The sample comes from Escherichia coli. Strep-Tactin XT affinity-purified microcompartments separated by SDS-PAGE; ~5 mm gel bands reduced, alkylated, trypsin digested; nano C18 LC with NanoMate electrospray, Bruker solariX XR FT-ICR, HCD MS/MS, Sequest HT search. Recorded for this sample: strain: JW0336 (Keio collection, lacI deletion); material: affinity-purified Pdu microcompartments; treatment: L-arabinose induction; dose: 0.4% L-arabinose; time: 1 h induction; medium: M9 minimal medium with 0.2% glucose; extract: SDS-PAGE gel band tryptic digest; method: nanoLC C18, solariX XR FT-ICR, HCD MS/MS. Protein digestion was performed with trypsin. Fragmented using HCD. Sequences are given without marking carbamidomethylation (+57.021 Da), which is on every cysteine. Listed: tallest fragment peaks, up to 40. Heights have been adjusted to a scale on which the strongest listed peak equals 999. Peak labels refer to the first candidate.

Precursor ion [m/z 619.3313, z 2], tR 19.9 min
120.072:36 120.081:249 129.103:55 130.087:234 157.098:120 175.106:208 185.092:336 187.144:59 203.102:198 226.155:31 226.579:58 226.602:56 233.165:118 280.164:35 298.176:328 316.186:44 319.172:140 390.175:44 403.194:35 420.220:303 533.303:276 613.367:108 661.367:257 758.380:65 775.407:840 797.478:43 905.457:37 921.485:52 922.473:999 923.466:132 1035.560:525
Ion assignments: y3 +GSR (319.172), y4 +T (420.220), y5 +L (533.303), y6 +Q (661.367), y7 +N (775.407), y8 +F (922.473), y9 +L (1035.560), b2 +TT (203.102), b3 +L (316.186), y4-NH3 (403.194), y7-NH3 (758.380), y8-NH3 (905.457), b2-H2O (185.092), b3-H2O (298.176), a2 (175.106), internal-FNQ (390.175), imm. F (120.081)
Top candidate: TTLFNQLTGSR
ID confidence: 99%
Lower-ranked matches: none found
Modified residues: none
Chemical formula: C53H88N16O18
Monoisotopic mass: 1236.6463 Da
Share of listed intensity explained: 81%
From protein: Fe(2+) transporter FeoB (feoB, P33650)
Species: Escherichia coli
Order not fixed by the main ion series: G9-R11